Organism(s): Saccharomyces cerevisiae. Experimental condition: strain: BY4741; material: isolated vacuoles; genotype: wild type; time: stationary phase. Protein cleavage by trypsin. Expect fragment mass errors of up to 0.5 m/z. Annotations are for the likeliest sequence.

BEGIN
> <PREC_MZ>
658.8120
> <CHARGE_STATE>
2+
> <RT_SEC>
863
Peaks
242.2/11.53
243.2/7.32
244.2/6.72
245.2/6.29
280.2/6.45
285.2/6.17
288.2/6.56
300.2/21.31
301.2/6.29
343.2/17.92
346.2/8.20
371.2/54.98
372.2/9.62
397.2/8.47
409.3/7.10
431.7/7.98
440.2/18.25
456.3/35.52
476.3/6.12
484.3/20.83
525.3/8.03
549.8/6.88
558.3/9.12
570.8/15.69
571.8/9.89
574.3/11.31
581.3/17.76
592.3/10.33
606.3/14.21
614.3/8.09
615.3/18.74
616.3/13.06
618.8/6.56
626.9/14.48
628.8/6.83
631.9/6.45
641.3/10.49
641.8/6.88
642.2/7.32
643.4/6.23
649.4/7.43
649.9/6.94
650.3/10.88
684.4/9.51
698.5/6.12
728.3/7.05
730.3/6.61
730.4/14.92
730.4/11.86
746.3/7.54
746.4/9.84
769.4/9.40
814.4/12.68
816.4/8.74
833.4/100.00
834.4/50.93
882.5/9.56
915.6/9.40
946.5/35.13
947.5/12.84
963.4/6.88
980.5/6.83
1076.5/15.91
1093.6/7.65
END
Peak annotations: {"242.2": "b(3)", "343.2": "a(4)", "371.2": "b(4)", "372.2": "b(4) 13C", "456.3": "a(5)", "476.3": "b(10)^2", "484.3": "b(5)", "549.8": "b(11)^2", "574.3": "y(5)", "606.3": "b(12)^2", "649.9": "prec-H2O^2", "728.3": "y(7)-H2O", "746.4": "y(7)", "833.4": "y(8)", "834.4": "y(8) 13C", "946.5": "y(9)", "947.5": "y(9) 13C"}
Sequences that fit:
1) AGIEISDGHAM[Oxidation]LS	99%
PTMs: oxidation on M11 | Formula: C54H89N15O21S | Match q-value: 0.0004 | Precursor neutral mass: 1315.609 Da